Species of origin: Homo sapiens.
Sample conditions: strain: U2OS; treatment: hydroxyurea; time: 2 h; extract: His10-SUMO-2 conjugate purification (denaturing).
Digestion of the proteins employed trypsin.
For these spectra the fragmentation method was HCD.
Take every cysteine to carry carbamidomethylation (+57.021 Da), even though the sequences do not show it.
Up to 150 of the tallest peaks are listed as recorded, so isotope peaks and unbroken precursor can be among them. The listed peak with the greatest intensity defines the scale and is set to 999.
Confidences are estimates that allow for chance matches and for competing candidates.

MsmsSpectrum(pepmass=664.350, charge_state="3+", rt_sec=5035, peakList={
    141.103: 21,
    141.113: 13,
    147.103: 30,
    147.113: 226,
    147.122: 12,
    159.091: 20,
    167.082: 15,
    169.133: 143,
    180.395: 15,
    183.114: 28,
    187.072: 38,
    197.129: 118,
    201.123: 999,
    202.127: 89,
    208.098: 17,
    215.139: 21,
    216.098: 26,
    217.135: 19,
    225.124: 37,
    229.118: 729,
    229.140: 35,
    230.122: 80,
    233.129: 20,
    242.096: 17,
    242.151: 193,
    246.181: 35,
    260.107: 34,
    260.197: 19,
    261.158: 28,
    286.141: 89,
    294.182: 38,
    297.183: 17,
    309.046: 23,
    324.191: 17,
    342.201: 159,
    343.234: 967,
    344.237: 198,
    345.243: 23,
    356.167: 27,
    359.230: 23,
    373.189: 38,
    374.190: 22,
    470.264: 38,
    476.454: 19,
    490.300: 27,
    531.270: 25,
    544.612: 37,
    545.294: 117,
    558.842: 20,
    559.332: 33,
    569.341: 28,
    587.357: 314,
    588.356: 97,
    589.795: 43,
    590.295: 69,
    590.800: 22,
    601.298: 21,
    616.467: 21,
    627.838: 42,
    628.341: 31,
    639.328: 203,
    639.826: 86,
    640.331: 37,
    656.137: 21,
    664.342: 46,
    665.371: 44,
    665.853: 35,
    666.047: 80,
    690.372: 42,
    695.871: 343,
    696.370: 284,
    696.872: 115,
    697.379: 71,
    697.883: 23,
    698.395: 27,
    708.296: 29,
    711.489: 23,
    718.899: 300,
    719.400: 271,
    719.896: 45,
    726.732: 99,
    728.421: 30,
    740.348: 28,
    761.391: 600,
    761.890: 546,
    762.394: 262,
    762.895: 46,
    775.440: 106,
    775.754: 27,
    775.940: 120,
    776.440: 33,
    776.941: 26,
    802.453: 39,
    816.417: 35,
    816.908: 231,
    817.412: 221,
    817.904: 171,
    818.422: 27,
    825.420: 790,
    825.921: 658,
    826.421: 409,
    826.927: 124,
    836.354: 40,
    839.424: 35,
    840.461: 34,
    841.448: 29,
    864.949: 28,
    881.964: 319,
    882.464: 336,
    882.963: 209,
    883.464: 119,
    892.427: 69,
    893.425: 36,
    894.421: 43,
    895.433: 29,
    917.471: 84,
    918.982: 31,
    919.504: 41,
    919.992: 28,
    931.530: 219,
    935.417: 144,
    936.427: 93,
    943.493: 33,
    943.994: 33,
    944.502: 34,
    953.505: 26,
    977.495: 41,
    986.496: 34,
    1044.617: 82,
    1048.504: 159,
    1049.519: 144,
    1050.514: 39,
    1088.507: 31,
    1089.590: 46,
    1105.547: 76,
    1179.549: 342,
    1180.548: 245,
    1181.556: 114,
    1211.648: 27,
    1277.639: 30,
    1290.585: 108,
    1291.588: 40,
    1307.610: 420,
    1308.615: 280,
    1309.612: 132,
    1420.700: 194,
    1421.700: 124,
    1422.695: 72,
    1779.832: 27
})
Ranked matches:
#1 DLIQMLVQRGYESDPVK (high)
Mods: none | Elemental formula: C87H143N23O28S | Protein: DNA topoisomerase 2-beta (TOP2B, Q02880) | Location: 1093-1109 | Organism: Homo sapiens
Fragment matches:
147.113  y1
169.133  int(PV-CO)
197.129  int(PV)
201.123  a2
202.127  a2 13C
229.118  b2
230.122  b2 13C
242.151  int(IQ)
246.181  y2
260.107  int(QM)
324.191  b3-H2O
342.201  b3
343.234  y3
344.237  y3 13C
345.243  y3 13C2
373.189  int(IQM)
470.264  b4
545.294  y5
589.795  y10^2
601.298  b5
639.328  y11^2
639.826  y11^2 13C
640.331  y11^2 13C2
695.871  y12^2
696.370  y12^2 13C
696.872  y12^2 13C2
697.379  y12^2 13C3
761.391  y13^2
761.890  y13^2 13C
762.394  y13^2 13C2
762.895  y13^2 13C3
816.417  y14-H2O^2
816.908  y14-NH3^2
817.412  y14-NH3^2 13C
825.420  y14^2
825.921  y14^2 13C
826.421  y14^2 13C2
826.927  y14^2 13C3
881.964  y15^2
882.464  y15^2 13C
882.963  y15^2 13C2
883.464  y15^2 13C3
894.421  y8
1277.639  y11